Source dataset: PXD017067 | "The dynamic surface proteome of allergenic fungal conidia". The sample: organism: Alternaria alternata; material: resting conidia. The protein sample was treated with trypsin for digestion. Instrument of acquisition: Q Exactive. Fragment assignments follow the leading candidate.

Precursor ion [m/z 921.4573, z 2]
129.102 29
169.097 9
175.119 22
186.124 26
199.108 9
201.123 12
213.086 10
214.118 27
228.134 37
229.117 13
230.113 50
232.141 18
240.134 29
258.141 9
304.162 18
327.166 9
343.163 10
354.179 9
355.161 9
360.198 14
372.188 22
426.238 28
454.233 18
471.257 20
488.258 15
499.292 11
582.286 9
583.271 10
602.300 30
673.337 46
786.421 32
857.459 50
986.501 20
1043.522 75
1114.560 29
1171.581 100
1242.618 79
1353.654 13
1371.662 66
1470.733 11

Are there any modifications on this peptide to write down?
No, none.

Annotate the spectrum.
ion	m/z
y1 +R	175.119
y2 +G	232.141
y3 +Q	360.198
y4 +Q	488.258
y5 +N	602.300
y6 +A	673.337
y7 +L	786.421
y8 +A	857.459
y9 +E	986.501
y10 +G	1043.522
y11 +A	1114.560
y12 +G	1171.581
y13 +A	1242.618
y14 +E	1371.662
y15 +V	1470.733
b4	372.188
b5 +V	471.257
y14-H2O	1353.654
b3-H2O	240.134
b4-H2O	354.179
b4-NH3	355.161
b5-NH3	454.233
b6-H2O	582.286
b6-NH3	583.271
internal NV-CO	186.124
internal SL	201.123
internal NV	214.118
internal LN	228.134
internal VE	229.117
internal NVE	343.163

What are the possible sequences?
GSLNVEAGAGEALANQQGR
Probability correct: 99%
Not ruled out: none